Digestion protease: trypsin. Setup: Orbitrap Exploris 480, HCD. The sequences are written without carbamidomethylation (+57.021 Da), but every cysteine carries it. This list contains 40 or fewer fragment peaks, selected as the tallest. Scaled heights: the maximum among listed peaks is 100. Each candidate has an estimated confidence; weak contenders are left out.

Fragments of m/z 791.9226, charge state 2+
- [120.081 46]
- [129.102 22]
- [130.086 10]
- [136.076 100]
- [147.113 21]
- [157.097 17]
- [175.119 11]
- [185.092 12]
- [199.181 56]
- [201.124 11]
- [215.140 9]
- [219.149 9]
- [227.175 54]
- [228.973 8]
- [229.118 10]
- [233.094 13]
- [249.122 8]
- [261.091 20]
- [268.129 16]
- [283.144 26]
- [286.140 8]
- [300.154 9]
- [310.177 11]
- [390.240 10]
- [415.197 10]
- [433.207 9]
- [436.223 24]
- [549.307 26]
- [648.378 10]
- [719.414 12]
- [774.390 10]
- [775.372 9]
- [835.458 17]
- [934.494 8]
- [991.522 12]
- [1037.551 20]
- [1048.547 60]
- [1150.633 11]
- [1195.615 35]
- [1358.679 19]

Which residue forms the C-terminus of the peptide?
Lysine, written K.

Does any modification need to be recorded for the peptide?
No, nothing to report.

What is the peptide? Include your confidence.
1. SPTFITTPDSLIYK [99%]

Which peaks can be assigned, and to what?
120.08 (immonium F), 129.10 (y1-H2O), 130.09 (y1-NH3), 136.08 (immonium Y), 147.11 (y1), 157.10 (a2), 185.09 (b2), 268.13 (b3-H2O), 286.14 (b3), 300.15 (internal TTP), 310.18 (y2), 390.24 (internal LIY), 415.20 (b4-H2O), 433.21 (b4), 835.46 (y7), 1037.55 (y9), 1150.63 (y10)

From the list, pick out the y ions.
y1, y2, y7, y9 and y10.

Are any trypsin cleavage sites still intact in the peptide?
The peptide contains none.

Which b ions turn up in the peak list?
b2, b3 and b4.

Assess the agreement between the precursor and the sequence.
m/z (calc) = 791.9218; error = +1.0 ppm.